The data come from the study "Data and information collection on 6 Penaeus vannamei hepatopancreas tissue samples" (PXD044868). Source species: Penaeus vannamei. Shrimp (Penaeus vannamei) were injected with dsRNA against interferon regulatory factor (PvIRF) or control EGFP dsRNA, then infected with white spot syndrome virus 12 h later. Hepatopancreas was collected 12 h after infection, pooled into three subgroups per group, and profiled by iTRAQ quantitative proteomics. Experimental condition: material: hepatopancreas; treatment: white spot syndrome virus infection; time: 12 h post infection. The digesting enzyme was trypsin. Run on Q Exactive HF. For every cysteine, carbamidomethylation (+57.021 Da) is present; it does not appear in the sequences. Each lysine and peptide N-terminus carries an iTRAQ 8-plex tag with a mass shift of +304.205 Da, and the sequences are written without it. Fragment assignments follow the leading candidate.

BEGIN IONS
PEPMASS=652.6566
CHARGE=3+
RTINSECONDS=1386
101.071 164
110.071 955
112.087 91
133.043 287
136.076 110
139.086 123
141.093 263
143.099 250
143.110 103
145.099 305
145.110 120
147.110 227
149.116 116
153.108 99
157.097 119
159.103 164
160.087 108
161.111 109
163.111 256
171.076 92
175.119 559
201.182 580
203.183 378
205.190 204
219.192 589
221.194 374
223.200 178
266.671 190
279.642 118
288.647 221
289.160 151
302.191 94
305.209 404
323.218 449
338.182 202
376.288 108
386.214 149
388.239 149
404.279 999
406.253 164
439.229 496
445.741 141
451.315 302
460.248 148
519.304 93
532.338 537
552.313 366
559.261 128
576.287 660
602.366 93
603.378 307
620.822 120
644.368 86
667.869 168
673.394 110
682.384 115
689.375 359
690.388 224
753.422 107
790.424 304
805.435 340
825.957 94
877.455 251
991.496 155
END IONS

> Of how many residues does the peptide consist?
14 residues in total.

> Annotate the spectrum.
imm. Q 101.071
imm. H 110.071
imm. R-NH3 112.087
imm. C(cam) 133.043
imm. Y 136.076
y1 175.119
y4-H2O^2 279.642
y4^2 288.647
y2 338.182
a1 376.288
b1 404.279
y3 439.229
b2 532.338
y4-NH3 559.261
y4 576.287
b3 603.378
y5 689.375
y6 790.424
b5 805.435
y7 877.455
y8 991.496

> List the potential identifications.
VQASDCNSTIHTYR
Chance of being right: 99%

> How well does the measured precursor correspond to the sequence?
With a calculated m/z of 652.6564, the error comes to +0.3 ppm.

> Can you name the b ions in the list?
b1, b2, b3 and b5.

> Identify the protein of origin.
Vascular endothelial growth factor 2 (VEGF2, A0A0S1LII1), residues 240 to 253.